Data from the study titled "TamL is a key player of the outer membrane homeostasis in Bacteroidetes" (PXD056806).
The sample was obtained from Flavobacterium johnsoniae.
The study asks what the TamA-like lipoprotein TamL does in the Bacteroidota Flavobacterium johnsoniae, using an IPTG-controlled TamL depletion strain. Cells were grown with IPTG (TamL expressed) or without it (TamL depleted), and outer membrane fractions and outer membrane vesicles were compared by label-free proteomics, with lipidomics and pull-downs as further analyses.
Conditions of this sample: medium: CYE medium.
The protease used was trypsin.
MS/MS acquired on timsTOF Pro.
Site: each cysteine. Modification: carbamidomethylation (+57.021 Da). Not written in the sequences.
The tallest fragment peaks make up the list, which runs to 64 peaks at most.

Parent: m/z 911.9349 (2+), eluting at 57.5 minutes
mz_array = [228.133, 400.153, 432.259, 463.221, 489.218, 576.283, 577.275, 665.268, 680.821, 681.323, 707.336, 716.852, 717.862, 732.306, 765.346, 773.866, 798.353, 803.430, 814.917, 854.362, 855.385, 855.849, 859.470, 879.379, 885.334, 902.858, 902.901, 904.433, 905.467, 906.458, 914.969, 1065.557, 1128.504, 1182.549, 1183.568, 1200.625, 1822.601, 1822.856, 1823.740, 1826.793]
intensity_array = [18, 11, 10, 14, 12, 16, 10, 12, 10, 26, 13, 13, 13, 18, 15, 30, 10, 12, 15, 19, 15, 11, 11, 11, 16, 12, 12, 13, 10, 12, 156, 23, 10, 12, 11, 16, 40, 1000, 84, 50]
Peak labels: y4 432.259, y9 859.470, y12 +HFG 1200.625, y13²⁺ +C 680.821, y15²⁺ +DA 773.866, y16²⁺ +Y 855.385, b4 463.221, y12-NH3 1183.568, y14-H2O²⁺ 707.336, y15-NH3²⁺ 765.346, parent 1822.856
ID: LYDACHFGGADLAIGSR
Estimated confidence: probable, 90%
Runners-up: none in contention
PTMs: only the fixed ones
Calculated monoisotopic mass: 1821.8468 Da
Precursor error: +4.6 ppm
Bonds covered: 6 of 16
Neutral mass: 1821.855 Da